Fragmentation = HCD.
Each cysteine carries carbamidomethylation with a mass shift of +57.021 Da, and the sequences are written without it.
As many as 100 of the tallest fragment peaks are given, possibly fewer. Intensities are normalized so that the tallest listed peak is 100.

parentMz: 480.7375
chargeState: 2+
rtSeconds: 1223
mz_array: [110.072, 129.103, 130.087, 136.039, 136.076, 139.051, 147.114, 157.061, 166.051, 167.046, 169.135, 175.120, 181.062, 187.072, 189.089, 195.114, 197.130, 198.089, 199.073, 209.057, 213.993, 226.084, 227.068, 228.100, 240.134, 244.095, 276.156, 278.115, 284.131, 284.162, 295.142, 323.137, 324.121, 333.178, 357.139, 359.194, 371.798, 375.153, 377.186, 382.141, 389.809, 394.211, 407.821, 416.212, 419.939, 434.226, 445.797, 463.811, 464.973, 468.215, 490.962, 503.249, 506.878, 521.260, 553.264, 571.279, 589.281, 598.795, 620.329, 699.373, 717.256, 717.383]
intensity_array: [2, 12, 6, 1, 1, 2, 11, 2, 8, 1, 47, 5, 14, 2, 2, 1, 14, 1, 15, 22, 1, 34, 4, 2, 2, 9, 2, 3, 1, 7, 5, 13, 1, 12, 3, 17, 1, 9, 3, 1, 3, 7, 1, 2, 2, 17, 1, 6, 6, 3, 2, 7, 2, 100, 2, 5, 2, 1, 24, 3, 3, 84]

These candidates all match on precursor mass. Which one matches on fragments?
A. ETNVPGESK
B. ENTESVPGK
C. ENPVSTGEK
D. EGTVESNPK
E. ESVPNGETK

ENPVSTGEK, listed as C.

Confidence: 99%
Fragment matches: 521.26 y5, 717.38 y7, 169.14 PV-28 internal, 226.08 b2-18, 620.33 y6, 359.19 y7^2, 434.23 y4, 197.13 PV internal, 323.14 b3-18, 129.10 y1-18, 333.18 y3, 147.11 y1, 244.10 b2, 375.15 STGE internal, 503.25 y5-18, 284.16 PVS internal, 130.09 y1-17, 571.28 PVSTGE internal, 227.07 b2-17, 699.37 y7-18, 187.07 GE internal, 276.16 y2, 189.09 ST internal, 416.21 y8^2, 324.12 b3-17